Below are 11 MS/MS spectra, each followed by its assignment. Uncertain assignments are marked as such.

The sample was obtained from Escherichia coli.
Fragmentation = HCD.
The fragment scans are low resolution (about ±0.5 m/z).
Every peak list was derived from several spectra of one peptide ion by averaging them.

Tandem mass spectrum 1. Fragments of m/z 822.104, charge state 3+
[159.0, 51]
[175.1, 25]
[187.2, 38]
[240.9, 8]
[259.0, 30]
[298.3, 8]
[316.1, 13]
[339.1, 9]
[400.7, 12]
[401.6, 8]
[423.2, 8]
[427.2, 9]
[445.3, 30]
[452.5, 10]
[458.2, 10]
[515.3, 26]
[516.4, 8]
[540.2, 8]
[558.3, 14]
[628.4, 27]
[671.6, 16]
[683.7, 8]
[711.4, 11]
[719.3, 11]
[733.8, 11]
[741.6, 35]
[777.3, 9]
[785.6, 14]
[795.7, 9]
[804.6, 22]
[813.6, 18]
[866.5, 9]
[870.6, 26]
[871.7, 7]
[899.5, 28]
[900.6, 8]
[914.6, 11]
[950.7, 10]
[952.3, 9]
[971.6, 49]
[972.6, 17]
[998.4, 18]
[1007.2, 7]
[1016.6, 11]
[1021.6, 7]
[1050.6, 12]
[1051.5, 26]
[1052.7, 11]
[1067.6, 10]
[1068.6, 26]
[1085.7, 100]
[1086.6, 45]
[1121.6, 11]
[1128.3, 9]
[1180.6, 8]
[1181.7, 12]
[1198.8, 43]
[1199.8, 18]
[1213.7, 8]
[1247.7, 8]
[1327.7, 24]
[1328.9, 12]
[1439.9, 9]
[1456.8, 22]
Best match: LPQLPGEMGQISQSVNNLAQALR
Certainty: 99%
Alternative assignments: none close
Assigned peaks:
  175.1 y_1
  339.1 b_3
  452.5 b_4
  558.3 y_5
  671.6 y_6
  733.8 b_14^2
  785.6 y_7
  866.5 b_8
  899.5 y_8
  900.6 y_8 isotope
  1007.2 y_19^2
  1051.5 b_10
  1052.7 b_10 isotope
  1067.6 y_10-18
  1068.6 y_10-17
  1085.7 y_10
  1086.6 y_10 isotope
  1213.7 y_11

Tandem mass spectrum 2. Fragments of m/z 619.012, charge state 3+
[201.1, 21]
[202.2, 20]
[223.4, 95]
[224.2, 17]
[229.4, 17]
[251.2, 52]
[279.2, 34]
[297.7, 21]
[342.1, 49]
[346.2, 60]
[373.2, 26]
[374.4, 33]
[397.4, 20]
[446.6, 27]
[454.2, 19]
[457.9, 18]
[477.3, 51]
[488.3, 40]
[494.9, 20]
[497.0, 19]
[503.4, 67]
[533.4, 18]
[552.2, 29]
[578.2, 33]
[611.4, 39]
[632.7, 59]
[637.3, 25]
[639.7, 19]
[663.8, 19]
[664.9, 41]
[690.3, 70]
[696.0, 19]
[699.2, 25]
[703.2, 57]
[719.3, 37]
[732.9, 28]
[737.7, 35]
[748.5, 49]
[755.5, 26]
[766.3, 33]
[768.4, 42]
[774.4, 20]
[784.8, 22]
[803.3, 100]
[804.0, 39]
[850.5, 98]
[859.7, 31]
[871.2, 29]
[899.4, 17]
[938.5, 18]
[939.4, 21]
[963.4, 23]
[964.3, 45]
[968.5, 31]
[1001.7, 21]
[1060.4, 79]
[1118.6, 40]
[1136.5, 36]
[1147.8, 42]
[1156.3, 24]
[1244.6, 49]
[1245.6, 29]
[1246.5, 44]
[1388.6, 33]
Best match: HIL(+6)LKPSPIMTDEQAR
Certainty: 99%
Alternative assignments: none close
Assigned peaks:
  251.2 b_2
  342.1 a_3
  374.4 y_3
  446.6 b_8^2
  503.4 y_4 or b_9^2
  611.4 b_5
  719.3 y_6
  732.9 b_13-17^2 or b_13-18^2
  803.3 y_14^2
  850.5 y_7
  859.7 y_15^2
  963.4 y_8
  1060.4 y_9
  1147.8 y_10
  1244.6 y_11
  1245.6 y_11 isotope

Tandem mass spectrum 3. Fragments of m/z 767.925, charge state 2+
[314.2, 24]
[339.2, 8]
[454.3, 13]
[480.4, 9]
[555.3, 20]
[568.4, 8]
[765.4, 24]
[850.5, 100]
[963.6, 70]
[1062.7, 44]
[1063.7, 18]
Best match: GGNLMVLPLDQML(+6)K
Certainty: 60%
Alternative assignments: none close
Assigned peaks:
  314.2 a_4
  555.3 b_6-17
  765.4 b_8-17
  850.5 y_7
  963.6 y_8
  1062.7 y_9
  1063.7 y_9 isotope

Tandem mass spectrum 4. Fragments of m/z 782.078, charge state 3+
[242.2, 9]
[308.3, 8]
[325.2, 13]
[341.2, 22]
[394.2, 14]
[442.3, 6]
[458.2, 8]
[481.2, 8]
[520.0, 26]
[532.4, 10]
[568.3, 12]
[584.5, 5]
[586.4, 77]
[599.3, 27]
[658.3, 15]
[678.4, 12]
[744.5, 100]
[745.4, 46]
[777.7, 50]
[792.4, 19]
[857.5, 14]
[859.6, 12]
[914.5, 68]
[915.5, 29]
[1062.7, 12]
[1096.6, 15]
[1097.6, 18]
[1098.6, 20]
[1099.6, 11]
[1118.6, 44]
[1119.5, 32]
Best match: LKEYN(deam)AAPPLQGFGISAPDQVK
Certainty: 90%
Alternative assignments: none close
Assigned peaks:
  242.2 b_2
  325.2 b_5^2
  568.3 y_5-18
  586.4 y_5
  744.5 y_7
  745.4 y_7 isotope
  777.7 y_15^2
  857.5 y_8
  914.5 y_9
  915.5 y_9 isotope
  1098.6 b_10
  1118.6 y_11
  1119.5 y_11 isotope

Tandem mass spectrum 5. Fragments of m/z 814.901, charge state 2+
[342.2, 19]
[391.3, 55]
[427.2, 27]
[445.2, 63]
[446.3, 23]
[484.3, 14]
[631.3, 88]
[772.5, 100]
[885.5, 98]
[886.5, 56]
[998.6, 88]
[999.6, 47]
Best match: E(pyro)EFGGELIDGGPWLK
Certainty: 90%
Alternative assignments: none close
Assigned peaks:
  427.2 b_4-18
  445.2 b_4
  446.3 y_3
  484.3 b_5-18
  631.3 b_6
  772.5 y_7
  885.5 y_8
  886.5 y_8 isotope
  998.6 y_9
  999.6 y_9 isotope

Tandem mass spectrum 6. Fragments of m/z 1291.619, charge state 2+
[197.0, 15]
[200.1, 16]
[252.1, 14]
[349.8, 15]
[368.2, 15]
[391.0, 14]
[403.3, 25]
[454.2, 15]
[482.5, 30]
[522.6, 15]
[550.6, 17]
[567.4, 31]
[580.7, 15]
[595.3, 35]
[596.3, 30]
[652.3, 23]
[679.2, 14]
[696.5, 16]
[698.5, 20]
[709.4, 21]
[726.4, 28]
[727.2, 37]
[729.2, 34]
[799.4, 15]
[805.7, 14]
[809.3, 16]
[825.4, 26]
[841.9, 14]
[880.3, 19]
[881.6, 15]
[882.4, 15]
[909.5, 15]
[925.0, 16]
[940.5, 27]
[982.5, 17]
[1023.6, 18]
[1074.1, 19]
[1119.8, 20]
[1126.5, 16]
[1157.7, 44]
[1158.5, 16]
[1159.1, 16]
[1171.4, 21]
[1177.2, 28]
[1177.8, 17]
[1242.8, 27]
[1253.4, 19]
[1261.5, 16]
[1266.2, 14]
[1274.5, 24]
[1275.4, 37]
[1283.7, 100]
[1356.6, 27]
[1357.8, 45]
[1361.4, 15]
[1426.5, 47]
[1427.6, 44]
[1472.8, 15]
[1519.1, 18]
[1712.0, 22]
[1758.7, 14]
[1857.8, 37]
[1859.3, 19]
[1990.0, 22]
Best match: ETHNLMVGGTADNGFGTALLYSGTR
Certainty: 90%
Alternative assignments: none close
Assigned peaks:
  368.2 b_3
  403.3 y_4-17
  454.2 a_4
  567.4 a_5
  595.3 b_5
  696.5 y_6
  709.4 b_6-17
  726.4 b_6
  825.4 b_7
  841.9 y_17-18^2
  882.4 b_8
  1023.6 b_10-17
  1242.8 y_12
  1356.6 y_13

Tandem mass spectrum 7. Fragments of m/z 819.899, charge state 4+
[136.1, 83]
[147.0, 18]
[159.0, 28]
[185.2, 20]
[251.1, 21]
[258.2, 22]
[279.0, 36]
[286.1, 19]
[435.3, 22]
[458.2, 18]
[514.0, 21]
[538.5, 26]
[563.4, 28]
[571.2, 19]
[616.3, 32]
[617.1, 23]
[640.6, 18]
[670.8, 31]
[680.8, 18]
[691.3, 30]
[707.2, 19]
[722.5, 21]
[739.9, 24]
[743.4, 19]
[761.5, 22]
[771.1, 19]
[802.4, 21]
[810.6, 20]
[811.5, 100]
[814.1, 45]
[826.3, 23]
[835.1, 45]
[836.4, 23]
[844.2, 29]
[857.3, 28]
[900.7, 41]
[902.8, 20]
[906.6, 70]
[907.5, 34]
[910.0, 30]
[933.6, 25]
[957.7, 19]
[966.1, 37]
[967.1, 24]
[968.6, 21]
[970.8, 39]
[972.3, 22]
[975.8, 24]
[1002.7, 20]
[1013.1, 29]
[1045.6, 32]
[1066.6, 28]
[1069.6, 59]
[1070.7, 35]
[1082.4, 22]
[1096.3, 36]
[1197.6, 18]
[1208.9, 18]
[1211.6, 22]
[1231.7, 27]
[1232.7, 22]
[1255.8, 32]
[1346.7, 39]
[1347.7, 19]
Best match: QEWSSTAITDRPTVNMLGGYYSQQQFLR
Certainty: 90%
Alternative assignments: none close
Assigned peaks:
  136.1 Y immonium
  159.0 W immonium
  258.2 b_2
  435.3 y_3
  563.4 y_4
  835.1 b_15-18^2
  844.2 b_15^2 or y_14-18^2
  900.7 b_16-18^2
  902.8 y_15^2
  906.6 y_7
  907.5 y_7 isotope
  966.1 b_17^2
  1069.6 y_8
  1070.7 y_8 isotope
  1232.7 y_9
  1346.7 y_11
  1347.7 y_11 isotope

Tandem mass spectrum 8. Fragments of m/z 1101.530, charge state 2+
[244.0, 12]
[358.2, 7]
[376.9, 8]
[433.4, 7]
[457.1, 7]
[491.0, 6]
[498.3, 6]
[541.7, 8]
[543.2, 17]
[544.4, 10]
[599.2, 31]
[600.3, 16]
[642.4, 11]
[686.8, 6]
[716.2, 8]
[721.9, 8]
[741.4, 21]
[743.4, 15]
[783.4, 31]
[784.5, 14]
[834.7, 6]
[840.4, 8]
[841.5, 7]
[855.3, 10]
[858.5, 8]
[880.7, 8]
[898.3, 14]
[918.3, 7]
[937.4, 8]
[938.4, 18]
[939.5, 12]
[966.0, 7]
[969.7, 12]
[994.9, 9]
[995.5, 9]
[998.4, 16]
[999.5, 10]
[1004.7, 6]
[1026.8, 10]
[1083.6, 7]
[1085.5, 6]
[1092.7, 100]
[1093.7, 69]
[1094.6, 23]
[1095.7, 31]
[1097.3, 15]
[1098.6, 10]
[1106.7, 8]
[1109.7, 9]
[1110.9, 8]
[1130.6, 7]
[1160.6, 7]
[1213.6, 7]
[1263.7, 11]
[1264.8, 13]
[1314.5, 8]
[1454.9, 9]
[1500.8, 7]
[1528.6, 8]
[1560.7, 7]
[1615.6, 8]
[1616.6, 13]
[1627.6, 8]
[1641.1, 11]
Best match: GQYGHVVIDMYPLEPGSN(deam)PK
Certainty: 90%
Alternative assignments: none close
Assigned peaks:
  543.2 b_5
  642.4 b_6
  741.4 b_7
  969.7 b_9
  1083.6 b_10-17
  1085.5 y_10-17
  1092.7 parent-18^2
  1263.7 b_11
  1560.7 y_14

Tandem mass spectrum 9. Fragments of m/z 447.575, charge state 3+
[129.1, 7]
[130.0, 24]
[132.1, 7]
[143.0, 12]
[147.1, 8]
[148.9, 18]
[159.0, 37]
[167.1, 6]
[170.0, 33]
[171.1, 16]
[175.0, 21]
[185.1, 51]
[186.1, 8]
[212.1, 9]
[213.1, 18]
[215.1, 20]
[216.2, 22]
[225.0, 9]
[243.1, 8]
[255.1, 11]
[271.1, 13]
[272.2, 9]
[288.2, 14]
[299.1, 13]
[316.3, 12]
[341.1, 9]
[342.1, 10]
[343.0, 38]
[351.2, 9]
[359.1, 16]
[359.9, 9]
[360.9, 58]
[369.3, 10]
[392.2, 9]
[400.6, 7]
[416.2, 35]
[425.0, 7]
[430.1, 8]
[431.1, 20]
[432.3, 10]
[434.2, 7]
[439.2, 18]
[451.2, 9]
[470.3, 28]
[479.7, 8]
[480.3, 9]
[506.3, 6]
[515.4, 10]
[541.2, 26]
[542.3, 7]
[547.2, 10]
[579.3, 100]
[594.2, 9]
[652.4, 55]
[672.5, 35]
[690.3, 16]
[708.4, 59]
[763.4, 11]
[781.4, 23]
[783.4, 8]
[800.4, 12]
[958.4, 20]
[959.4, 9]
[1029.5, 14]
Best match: LVVAGTQMATGHR
Certainty: 99%
Alternative assignments: none close
Assigned peaks:
  175.0 y_1
  185.1 a_2
  213.1 b_2
  225.0 y_6^3
  271.1 b_6^2 or y_5^2
  351.2 y_3-18
  369.3 y_3
  451.2 y_8^2
  470.3 y_4
  479.7 y_9^2
  515.4 y_10^2 or b_11^2
  541.2 y_5 or b_6
  672.5 y_6
  800.4 b_8 or y_7
  958.4 y_9
  959.4 y_9 isotope
  1029.5 y_10 or b_11

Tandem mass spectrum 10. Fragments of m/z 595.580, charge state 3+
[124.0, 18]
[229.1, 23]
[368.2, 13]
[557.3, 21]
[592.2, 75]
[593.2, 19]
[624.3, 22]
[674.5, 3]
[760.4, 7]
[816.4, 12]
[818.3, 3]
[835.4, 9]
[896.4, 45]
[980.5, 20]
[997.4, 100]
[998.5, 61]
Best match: GM(ox)GESNPVTGNTC(mmts)DNVK
Certainty: 90%
Alternative assignments: none close
Assigned peaks:
  124.0 y_2^2
  229.1 y_2-17
  592.2 b_6
  593.2 b_6 isotope
  624.3 y_5
  760.4 a_8
  896.4 y_8
  980.5 y_9-17
  997.4 y_9
  998.5 y_9 isotope

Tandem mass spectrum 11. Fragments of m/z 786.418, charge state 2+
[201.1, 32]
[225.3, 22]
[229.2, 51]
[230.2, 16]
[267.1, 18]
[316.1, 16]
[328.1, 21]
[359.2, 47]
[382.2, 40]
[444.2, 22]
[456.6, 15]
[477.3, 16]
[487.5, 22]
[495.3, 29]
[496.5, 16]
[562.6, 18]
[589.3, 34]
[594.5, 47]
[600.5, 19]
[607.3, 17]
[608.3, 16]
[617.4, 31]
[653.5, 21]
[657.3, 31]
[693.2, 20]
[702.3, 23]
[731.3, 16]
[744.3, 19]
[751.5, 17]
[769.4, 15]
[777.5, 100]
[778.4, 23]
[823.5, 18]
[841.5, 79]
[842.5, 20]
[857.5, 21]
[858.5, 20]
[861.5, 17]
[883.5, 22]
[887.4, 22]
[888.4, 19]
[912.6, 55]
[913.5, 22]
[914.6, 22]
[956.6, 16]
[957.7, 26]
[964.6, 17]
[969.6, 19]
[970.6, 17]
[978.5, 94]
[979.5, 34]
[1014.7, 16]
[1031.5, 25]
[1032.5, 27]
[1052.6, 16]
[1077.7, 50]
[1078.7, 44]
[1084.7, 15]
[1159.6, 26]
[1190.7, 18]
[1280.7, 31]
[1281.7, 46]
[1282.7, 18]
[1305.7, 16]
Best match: EHDIVHGLQALPSR
Certainty: 90%
Alternative assignments: none close
Assigned peaks:
  267.1 b_2
  359.2 y_3
  382.2 b_3
  477.3 b_4-18
  495.3 b_4
  594.5 b_5
  607.3 b_11^2
  653.5 y_12^2 or y_6-18
  731.3 b_6
  777.5 parent-18^2
  823.5 y_8-18
  841.5 y_8
  842.5 y_8 isotope
  883.5 b_8-18
  978.5 y_9
  979.5 y_9 isotope
  1077.7 y_10
  1078.7 y_10 isotope
  1190.7 y_11
  1305.7 y_12